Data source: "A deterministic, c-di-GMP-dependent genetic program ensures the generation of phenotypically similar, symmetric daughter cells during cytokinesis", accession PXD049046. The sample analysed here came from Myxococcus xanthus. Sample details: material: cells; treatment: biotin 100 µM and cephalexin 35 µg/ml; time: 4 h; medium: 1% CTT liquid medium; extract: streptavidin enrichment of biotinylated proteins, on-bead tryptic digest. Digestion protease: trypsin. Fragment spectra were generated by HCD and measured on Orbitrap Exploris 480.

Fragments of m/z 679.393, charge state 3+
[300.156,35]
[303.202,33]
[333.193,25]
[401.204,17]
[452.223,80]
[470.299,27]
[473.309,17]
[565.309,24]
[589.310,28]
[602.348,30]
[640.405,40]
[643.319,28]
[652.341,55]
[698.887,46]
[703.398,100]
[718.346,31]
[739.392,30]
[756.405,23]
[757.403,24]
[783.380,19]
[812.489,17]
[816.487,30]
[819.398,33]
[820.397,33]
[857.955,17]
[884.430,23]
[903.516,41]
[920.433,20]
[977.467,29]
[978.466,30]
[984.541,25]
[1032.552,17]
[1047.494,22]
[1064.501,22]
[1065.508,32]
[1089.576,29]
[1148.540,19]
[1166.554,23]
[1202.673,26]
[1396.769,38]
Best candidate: AVEIKVPPLGESITEAVVGK (almost certain, 99%)
Mods: none | Elemental formula: C92H158N22O29 | Share of listed intensity explained: 42% | Backbone bonds with an ion: 11 of 19 | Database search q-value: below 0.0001 | Stretches of unproven order: A1-E3, I4-V6, A16-V17, V18-K20
Explained peaks:
[300.156,35] b3
[303.202,33] y3
[333.193,25] none
[401.204,17] int. TEAV
[452.223,80] none
[470.299,27] int. VEIK
[473.309,17] y5
[565.309,24] none
[589.310,28] none
[602.348,30] y6
[640.405,40] b6
[643.319,28] none
[652.341,55] none
[698.887,46] y14(2+)
[703.398,100] y7
[718.346,31] none
[739.392,30] none
[756.405,23] none
[757.403,24] none
[783.380,19] none
[812.489,17] none
[816.487,30] y8
[819.398,33] none
[820.397,33] none
[857.955,17] none
[884.430,23] none
[903.516,41] y9
[920.433,20] none
[977.467,29] none
[978.466,30] none
[984.541,25] none
[1032.552,17] y10
[1047.494,22] none
[1064.501,22] none
[1065.508,32] none
[1089.576,29] y11
[1148.540,19] none
[1166.554,23] none
[1202.673,26] y12
[1396.769,38] y14
Likely also present: INTQWLLTSGTTEANAWK/3 at m/z 678.68, with y2 333.193, y5 589.310, b5 643.319, b6 756.405, y7 819.398, y9 977.467, y10 1064.501